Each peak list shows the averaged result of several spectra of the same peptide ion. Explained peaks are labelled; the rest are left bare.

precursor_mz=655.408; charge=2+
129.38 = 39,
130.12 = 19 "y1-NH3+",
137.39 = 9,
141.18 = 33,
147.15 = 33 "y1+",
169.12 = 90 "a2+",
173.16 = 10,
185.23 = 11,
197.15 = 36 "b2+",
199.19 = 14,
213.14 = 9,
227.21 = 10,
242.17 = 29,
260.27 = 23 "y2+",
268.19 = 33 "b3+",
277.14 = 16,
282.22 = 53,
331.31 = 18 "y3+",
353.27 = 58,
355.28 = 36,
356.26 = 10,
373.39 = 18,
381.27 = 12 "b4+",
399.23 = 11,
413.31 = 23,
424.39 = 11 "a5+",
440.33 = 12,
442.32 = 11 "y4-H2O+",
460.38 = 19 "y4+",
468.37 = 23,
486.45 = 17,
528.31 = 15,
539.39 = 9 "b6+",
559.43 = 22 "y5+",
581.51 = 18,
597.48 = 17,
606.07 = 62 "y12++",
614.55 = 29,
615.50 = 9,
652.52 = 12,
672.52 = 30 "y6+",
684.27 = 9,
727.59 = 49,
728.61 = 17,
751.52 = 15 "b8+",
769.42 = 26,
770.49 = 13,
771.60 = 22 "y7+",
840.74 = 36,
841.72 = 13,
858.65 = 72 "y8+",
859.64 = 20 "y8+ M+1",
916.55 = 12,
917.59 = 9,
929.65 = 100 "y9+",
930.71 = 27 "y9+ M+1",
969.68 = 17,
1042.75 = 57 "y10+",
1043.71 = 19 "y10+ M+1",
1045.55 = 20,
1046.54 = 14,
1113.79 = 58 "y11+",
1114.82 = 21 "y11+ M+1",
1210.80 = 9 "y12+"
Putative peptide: VPALASVIVEALK
Est. probability: 99%
Mods: none | Backbone bonds with an ion: 12 of 12

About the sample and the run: Organism(s): Zea mays. Ion dissociation was performed by HCD. Expect fragment mass errors of up to 0.5 m/z.